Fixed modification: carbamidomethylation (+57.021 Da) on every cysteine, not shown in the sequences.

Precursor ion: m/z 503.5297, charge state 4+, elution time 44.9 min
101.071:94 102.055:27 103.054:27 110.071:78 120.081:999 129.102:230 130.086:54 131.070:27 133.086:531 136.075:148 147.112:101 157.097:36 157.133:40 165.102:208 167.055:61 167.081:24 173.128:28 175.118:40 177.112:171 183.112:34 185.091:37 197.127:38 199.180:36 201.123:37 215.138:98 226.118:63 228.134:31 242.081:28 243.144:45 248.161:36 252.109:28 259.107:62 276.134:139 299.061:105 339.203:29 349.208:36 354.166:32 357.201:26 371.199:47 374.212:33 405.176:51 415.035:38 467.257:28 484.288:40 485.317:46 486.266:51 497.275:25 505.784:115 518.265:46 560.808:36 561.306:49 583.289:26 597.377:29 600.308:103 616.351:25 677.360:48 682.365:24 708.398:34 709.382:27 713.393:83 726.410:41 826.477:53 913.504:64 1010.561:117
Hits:
  FQELLNKQPSLLNHTTK | 0.99
Mods: none
Theoretical neutral mass: 2010.0898 Da
Precursor mass error: -0.1 ppm
Cleavages seen: 12 of 16
Neutral mass: 2010.090 Da
Order taken from the database: F1-Q2, L5-Q8
Ions assigned: 101.071 immonium Q; 102.055 immonium E; 110.071 immonium H; 120.081 immonium F; 129.102 y1-H2O; 130.086 y1-NH3; 147.112 y1; 157.097 internal PS-CO; 167.081 internal PS-H2O; 173.128 internal SL-CO; 183.112 internal SL-H2O; 185.091 internal PS; 201.123 internal SL; 226.118 internal QP; 228.134 internal LN; 243.144 internal NK; 248.161 y2; 252.109 internal NH; 259.107 b2-NH3; 276.134 b2; 349.208 y3; 357.201 y6 2+; 405.176 b3; 484.288 internal LNKQ; 486.266 y4; 497.275 y9-NH3 2+; 505.784 y9 2+; 518.265 b4; 560.808 y10-H2O 2+; 561.306 y10-NH3 2+; 600.308 y5; 682.365 y12-NH3 2+; 713.393 y6; 826.477 y7; 913.504 y8; 1010.561 y9

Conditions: The biological source of the sample is Homo sapiens. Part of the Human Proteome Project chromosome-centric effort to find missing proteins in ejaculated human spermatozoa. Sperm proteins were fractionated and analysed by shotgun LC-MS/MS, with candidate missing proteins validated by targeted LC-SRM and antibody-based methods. Conditions of this sample: material: ejaculated spermatozoa. enzyme=trypsin. Ions fragmented via HCD.